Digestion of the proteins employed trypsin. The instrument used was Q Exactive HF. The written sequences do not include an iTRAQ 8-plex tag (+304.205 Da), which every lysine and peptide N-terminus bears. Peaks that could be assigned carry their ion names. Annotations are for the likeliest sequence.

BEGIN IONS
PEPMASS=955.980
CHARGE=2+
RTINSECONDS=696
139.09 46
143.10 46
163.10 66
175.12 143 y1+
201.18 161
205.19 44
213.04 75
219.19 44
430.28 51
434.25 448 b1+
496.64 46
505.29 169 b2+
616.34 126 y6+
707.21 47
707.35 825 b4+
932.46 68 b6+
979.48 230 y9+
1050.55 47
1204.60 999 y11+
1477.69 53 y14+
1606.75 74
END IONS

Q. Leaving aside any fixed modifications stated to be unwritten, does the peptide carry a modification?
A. The answer is no.

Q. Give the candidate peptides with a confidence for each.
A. EASDPQPHEGEAALR
Confidence in the match: very high

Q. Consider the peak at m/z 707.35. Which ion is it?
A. That peak, m/z 707.35, is b4+: the first 4 residues (EASD), charge 1+.

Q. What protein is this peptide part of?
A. F-actin-capping protein subunit alpha (A0A3Q1EKT1), residues 103 to 117 (shared; other genes: 2).